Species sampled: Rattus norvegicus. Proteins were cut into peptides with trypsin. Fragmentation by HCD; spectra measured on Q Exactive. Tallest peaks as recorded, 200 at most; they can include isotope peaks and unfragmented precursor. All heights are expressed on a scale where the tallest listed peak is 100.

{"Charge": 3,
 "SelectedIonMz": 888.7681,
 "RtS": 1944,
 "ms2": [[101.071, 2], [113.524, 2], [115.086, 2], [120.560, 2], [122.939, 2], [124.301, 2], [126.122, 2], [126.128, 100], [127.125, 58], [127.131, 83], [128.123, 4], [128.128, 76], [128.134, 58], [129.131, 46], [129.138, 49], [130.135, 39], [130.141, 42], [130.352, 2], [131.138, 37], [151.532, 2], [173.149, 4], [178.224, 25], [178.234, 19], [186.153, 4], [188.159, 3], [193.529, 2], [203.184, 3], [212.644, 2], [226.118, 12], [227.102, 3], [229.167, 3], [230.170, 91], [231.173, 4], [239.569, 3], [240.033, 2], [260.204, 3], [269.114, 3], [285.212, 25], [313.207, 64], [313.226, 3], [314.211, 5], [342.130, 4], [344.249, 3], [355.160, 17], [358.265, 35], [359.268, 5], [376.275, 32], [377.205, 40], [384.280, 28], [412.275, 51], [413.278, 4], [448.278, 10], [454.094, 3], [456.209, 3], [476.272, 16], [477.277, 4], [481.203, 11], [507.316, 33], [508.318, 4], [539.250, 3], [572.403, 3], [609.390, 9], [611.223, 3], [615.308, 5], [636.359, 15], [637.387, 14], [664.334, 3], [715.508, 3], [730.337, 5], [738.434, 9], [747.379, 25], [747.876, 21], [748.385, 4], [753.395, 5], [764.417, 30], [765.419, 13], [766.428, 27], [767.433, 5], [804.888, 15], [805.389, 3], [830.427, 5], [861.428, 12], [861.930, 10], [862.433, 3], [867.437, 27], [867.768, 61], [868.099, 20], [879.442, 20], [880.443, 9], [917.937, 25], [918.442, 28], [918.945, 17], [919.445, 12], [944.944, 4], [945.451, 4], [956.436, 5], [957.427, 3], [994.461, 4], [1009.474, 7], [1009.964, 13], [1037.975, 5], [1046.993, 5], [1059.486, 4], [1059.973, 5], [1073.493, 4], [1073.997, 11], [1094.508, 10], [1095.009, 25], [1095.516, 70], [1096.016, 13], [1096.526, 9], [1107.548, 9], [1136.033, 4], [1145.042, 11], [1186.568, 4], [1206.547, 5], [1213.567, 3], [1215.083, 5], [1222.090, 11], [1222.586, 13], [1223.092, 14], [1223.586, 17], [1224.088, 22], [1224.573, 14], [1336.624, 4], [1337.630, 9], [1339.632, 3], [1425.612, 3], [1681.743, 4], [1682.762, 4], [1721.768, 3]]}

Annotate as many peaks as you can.
376.275	y1
507.316	y2
636.359	y3
764.417	y4
879.442	y5
994.461	y6
1095.516	y7
1224.573	y8
1337.630	y9
747.379	y10++
804.888	y11++
917.937	y13++
1095.009	y16++
377.205	b1
476.272	b2
830.427	b5
664.334	b9++
358.265	y1-H2O
861.428	y5-H2O
539.250	y7-H2O++
1206.547	y8-H2O
1037.975	y15-NH3++
1136.033	y17-NH3++
412.275	b2-CH4SO
637.387	b4-CH4SO
766.428	b5-CH4SO
1107.548	b8-CH4SO
448.278	a2
867.437	p-CH4SO+++
342.130	int PED
355.160	int PQE
101.071	immonium Q
230.170	whole tag
126.122	tag reporter
126.128	tag reporter
127.125	tag reporter
127.131	tag reporter
128.123	tag reporter
128.128	tag reporter
128.134	tag reporter
129.131	tag reporter
129.138	tag reporter
130.135	tag reporter
130.141	tag reporter
131.138	tag reporter
231.173	whole tag M+1
359.268	y1-H2O M+1
413.278	b2-CH4SO M+1
477.277	b2 M+1
508.318	y2 M+1
747.876	y10++ M+1
765.419	y4 M+1
767.433	b5-CH4SO M+1
805.389	y11++ M+1
862.433	y5-H2O M+1
867.768	p-CH4SO+++ M+1
868.099	p-CH4SO+++ M+2
880.443	y5 M+1
918.442	y13++ M+1
918.945	y13++ M+2
919.445	y13++ M+3
1096.526	y7 M+1

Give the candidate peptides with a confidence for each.
[TMT6plex]-M[Oxidation]VPQEPEDRLETDDQEMK[TMT6plex] (99%)

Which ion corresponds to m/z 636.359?
Peak at m/z 636.359, assigned y3: the last 3 residues (EMK), charge 1+.

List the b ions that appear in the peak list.
b1, b2, b5 and b9.

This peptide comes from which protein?
Calcium/calmodulin-dependent protein kinase type IV (Camk4, P13234), residues 417 to 434.

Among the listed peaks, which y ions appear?
y1, y2, y3, y4, y5, y6, y7, y8, y9, y10, y11, y13 and y16.